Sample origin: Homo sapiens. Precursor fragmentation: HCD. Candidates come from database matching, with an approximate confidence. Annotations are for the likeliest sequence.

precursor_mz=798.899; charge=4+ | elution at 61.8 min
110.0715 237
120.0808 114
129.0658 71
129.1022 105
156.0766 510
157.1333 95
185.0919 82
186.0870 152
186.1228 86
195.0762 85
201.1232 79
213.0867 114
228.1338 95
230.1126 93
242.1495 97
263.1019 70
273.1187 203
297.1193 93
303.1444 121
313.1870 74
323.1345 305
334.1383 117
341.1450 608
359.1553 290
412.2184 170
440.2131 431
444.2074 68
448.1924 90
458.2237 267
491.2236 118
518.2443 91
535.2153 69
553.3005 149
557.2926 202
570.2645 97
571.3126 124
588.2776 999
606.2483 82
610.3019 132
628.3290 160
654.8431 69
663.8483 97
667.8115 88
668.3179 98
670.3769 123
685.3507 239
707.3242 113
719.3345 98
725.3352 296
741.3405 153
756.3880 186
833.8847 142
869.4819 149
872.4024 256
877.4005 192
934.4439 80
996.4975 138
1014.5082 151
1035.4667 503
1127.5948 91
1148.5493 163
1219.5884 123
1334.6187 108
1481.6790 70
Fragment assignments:
- immonium H, 110.07
- immonium F, 120.08
- y1, 156.08
- internal PS, 185.09
- internal GQ, 186.09
- internal GK, 186.12
- internal LS, 201.12
- b2-H2O, 213.09
- internal QV, 228.13
- internal TQ, 230.11
- internal LQ, 242.15
- internal FD, 263.10
- internal SGQ, 273.12
- y2, 303.14
- internal LQA, 313.19
- internal FDA, 334.14
- b3-H2O, 341.15
- b3, 359.16
- b4-H2O, 440.21
- internal GKEE, 444.21
- b4, 458.22
- y4, 491.22
- b5-H2O, 553.30
- y5-H2O, 570.26
- b5, 571.31
- y5, 588.28
- y10(2+), 610.30
- b6, 628.33
- b12-H2O(2+), 654.84
- b12(2+), 663.85
- y11(2+), 667.81
- y11(2+)+i, 668.32
- y6-H2O, 707.32
- y6, 725.34
- y12(2+), 741.34
- y14(2+), 833.88
- y7, 872.40
- y15(2+), 877.40
- b9-H2O, 996.50
- b9, 1014.51
- y8, 1035.47
- b10, 1127.59
- y9, 1148.55
- y10, 1219.59
- y11, 1334.62
- y12, 1481.68
Potential peptides: {"ETQVLGKEELQALSGQFDAIYFHPSTFH": "99%"}
Modifications: none
Elemental formula: C146H214N36O45
Monoisotopic mass: 3191.5564 Da
Protein: Polyamine deacetylase HDAC10 (HDAC10, Q969S8)
Residues: 74-101
Organism: Homo sapiens
Measured neutral mass: 3191.567 Da
Order not fixed by the main ion series: E1-Q3, K7-E9, Q11-A12, G15-Q16, S25-T26